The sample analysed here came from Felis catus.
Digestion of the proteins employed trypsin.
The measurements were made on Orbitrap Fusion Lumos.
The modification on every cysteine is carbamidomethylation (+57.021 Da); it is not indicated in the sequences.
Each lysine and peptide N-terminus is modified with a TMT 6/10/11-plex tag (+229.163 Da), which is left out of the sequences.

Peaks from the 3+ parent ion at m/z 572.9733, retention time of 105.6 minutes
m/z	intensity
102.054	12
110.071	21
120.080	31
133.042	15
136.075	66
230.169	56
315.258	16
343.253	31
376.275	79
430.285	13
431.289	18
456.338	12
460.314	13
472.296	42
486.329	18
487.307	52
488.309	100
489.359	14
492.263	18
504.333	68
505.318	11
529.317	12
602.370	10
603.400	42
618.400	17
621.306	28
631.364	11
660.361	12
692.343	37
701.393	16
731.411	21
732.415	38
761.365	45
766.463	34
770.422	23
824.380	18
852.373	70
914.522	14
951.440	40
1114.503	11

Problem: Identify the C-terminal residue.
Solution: Lysine, i.e. K.

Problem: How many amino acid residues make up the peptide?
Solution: It contains 10 residues.

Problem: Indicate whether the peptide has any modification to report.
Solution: Nope.

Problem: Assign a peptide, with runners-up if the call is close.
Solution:
#1 FDEACVYVQK [0.99]

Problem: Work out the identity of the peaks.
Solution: {"imm(E)": 102.05, "imm(F)": 120.08, "imm(C(cam))": 133.04, "imm(Y)": 136.08, "tag ion": 230.17, "y1": 376.28, "y2-NH3": 487.31, "b2": 492.26, "y2": 504.33, "y3": 603.40, "b3": 621.31, "b4": 692.34, "y4": 766.46, "a5": 824.38, "b5": 852.37, "b6": 951.44, "b7": 1114.50}

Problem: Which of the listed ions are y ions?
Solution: y1, y2, y3 and y4.

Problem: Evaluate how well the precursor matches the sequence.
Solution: That is an error of +1.3 ppm, since the calculated m/z is 572.9726.